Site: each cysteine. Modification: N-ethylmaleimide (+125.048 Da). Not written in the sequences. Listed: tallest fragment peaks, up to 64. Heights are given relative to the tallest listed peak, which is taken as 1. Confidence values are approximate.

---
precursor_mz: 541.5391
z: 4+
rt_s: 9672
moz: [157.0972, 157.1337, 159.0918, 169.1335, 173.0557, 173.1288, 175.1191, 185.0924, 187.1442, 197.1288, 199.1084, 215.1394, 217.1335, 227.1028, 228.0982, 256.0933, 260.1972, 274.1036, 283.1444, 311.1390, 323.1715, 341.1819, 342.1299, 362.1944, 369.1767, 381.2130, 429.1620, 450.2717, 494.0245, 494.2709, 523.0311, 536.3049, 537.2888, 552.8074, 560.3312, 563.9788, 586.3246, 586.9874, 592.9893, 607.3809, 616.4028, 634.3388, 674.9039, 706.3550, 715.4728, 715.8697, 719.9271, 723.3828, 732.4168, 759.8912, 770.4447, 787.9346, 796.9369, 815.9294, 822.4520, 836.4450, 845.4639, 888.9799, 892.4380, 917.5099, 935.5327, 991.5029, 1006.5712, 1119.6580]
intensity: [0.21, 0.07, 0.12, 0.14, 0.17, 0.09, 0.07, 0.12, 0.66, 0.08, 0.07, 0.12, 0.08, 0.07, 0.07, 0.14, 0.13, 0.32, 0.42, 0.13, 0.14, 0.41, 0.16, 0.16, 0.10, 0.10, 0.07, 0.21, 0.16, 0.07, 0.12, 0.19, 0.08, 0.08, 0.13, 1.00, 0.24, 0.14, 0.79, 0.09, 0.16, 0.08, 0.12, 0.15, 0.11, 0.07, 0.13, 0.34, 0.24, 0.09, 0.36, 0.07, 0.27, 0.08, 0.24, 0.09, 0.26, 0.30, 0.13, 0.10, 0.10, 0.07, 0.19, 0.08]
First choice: GDTISPEDTKLAIVHYYLK (confident, 99%)
Mods: none; Formula: C99H155N23O31; Theoretical neutral mass: 2162.1259 Da; Precursor error: +0.6 ppm; Share of listed intensity explained: 63%; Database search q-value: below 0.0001; Stretches of unproven order: G1-D2, T9-K10, L18-K19
Peak annotations:
157.0972,internal SP-CO
173.0557,b2
185.0924,internal SP
187.1442,internal TI-CO
197.1288,internal TI-H2O
199.1084,internal PE-CO
215.1394,internal TI
227.1028,internal PE
256.0933,b3-H2O
260.1972,y2
274.1036,b3
342.1299,internal PED
362.1944,y5++
369.1767,b4-H2O
429.1620,internal SPED
450.2717,y11+++
560.3312,y9++
563.9788,y14+++
586.3246,y4
592.9893,y15+++
674.9039,y11++
706.3550,y5-NH3
723.3828,y5
732.4168,y12++
787.9346,y13-H2O++
796.9369,y13++
822.4520,y6
845.4639,y14++
888.9799,y15++
935.5327,y7
1006.5712,y8
1119.6580,y9

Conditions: The sample was taken from Drosophila melanogaster. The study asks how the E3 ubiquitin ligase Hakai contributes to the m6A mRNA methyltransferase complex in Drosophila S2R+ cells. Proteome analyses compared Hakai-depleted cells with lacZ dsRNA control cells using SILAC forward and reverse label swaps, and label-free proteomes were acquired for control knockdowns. Sample details: strain: S2R+; material: cells; genotype: control knockdown (lacZ dsRNA). Cleavage enzyme: trypsin. Measured on Q Exactive Plus (HCD).